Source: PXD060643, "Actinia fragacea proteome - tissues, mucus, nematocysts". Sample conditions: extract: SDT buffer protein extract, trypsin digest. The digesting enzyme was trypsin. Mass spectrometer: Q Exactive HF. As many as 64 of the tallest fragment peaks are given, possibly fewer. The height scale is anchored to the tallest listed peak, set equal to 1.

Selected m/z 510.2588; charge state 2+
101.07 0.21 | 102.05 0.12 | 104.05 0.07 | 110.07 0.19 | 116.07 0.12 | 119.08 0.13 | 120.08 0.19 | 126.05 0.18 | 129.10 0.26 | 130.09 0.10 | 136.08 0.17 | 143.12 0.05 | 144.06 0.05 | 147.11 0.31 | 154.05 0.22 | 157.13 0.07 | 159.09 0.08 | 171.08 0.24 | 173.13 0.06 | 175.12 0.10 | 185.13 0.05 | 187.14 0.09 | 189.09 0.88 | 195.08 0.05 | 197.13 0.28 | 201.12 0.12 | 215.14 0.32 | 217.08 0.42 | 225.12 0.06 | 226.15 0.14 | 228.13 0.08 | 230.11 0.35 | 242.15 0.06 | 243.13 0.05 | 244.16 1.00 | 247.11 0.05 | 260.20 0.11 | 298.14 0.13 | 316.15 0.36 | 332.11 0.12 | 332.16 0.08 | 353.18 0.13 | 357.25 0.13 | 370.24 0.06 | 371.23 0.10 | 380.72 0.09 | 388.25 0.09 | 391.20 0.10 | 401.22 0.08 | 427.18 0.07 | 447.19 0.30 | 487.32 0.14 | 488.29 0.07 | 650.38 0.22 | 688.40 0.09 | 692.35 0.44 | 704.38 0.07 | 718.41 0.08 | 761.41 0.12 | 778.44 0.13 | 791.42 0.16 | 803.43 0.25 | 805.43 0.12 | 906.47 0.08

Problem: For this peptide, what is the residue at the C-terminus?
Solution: It is lysine (K).

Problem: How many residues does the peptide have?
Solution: Number of residues: 9.

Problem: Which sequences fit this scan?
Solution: TDDSGRLQK
Match confidence: strong

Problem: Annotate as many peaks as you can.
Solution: 101.07 = immonium Q, 129.10 = y1-H2O, 130.09 = y1-NH3, 147.11 = y1, 189.09 = a2, 217.08 = b2, 332.11 = b3, 370.24 = y3-H2O, 371.23 = y3-NH3, 388.25 = y3, 688.40 = y6, 803.43 = y7

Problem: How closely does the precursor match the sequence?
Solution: The theoretical value, m/z 510.2594, yields a relative error of -1.3 ppm.

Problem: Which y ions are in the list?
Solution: y1, y3, y6 and y7.

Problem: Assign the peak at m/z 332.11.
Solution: Identity of m/z 332.11: b3 - the first 3 residues (TDD), charge 1+.

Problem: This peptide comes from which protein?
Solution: Calcium-binding protein LPS1-alpha-like (LOC116299632, A0A6P8IDD9, Actinia tenebrosa), residues 169 to 177; number of other genes with the same peptide: 1.